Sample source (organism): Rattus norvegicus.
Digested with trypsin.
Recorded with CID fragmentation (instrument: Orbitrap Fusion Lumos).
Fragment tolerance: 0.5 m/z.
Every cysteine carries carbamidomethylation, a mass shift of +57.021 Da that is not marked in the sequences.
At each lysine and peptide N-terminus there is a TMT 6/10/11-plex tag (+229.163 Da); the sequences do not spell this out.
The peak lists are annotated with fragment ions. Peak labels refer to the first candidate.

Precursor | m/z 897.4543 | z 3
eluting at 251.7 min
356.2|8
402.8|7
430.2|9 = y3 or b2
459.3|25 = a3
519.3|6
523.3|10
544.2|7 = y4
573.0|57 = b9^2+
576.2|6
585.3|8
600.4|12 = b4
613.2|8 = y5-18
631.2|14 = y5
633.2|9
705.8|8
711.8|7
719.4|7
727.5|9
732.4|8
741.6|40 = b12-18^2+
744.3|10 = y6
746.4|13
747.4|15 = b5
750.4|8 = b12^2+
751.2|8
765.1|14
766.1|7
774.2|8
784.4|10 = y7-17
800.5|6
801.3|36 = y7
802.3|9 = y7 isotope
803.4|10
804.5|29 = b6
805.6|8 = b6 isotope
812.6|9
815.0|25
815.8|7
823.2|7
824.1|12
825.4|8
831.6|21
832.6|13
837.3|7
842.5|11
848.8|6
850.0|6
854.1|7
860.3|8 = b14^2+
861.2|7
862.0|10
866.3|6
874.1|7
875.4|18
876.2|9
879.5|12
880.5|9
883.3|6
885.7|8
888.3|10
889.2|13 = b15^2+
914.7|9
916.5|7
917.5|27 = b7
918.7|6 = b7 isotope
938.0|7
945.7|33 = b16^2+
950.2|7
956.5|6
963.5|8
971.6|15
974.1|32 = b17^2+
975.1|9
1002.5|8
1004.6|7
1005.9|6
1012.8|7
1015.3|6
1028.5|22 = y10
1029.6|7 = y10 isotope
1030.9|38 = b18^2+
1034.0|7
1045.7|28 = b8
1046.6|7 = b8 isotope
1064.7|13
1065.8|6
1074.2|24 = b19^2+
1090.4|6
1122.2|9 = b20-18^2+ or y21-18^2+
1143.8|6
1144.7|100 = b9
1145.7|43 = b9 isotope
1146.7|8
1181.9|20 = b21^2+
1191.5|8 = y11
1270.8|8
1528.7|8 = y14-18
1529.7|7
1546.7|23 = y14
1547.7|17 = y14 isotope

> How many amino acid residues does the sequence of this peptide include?
The peptide has 23 residues.

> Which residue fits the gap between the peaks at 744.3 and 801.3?
The gap is 57.0, which matches glycine (G), residue mass 57.0.

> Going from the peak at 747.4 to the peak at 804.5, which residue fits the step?
The distance between the peaks is 57.1, which fits the residue mass of glycine (G), 57.0.

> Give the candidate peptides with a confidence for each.
SLGLFGIQVPEEYGGLGLSNTM[Oxidation]Y
Certainty: 99%

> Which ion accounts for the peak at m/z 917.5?
m/z 917.5 is b7: the first 7 residues (SLGLFGI), charge 1+.

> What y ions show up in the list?
y4, y5, y6, y7, y10, y11 and y14.

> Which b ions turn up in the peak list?
b4, b5, b6, b7, b8, b9, b12, b14, b15, b16, b17, b18, b19 and b21.

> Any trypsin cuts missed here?
Missed cleavages: none.